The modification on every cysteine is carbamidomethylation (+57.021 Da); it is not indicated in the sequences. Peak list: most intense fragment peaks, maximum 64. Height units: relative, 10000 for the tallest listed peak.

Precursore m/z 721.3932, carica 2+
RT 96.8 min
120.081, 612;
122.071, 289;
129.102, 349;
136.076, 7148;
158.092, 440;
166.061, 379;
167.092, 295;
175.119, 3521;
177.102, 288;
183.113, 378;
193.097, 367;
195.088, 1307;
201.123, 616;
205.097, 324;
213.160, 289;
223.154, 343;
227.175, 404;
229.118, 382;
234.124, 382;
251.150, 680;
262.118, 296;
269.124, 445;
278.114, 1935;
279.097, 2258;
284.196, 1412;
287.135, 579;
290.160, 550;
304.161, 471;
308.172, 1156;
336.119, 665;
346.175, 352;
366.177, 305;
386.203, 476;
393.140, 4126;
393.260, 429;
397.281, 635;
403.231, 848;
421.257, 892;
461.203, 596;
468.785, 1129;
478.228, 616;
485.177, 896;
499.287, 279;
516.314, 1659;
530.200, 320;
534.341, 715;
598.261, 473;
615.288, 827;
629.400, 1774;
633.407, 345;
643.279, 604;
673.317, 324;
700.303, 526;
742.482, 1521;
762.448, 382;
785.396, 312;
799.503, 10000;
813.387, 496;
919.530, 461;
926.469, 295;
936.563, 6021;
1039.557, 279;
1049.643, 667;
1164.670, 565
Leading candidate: GGYDIHGLILVER
Estimated confidence: very strong, 99%
Elemental formula: C65H104N18O19 | Share of listed intensity explained: 85% | Backbone bonds with an ion: 10 of 12 | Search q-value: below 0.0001 | Taxon: Proteus mirabilis
Annotation: 175.119 (y1), 304.161 (y2), 403.231 (y3), 516.314 (y4), 629.400 (y5), 742.482 (y6), 799.503 (y7), 936.563 (y8), 468.785 (y8^2), 1049.643 (y9), 1164.670 (y10), 278.114 (b3), 393.140 (b4), 643.279 (b6), 700.303 (b7), 813.387 (b8), 926.469 (b9), 1039.557 (b10), 158.092 (y1-17), 287.135 (y2-17), 386.203 (y3-17), 499.287 (y4-17), 919.530 (y8-17), 615.288 (a6), 785.396 (a8), 167.092 (int. HG-28), 195.088 (int. HG), 201.123 (int. DI-28), 213.160 (int. LV), 223.154 (int. IH-28), 227.175 (int. LI), 229.118 (int. DI), 251.150 (int. IH), 279.097 (int. YD), 284.196 (int. GLI), 308.172 (int. IHG), 336.119 (int. GYD), 366.177 (int. DIH), 397.281 (int. GLIL), 421.257 (int. IHGL), 136.076 (imm. Y)

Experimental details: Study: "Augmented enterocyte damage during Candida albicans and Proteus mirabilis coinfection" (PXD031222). Organisms in this study: Candida albicans and Proteus mirabilis HI4320. The sample: strain: HI4320; medium: KBM cell culture medium; treatment: none (unconditioned medium); time: 5 h. Digestion enzyme: trypsin. The mass spectrometer used for acquisition was Q Exactive HF.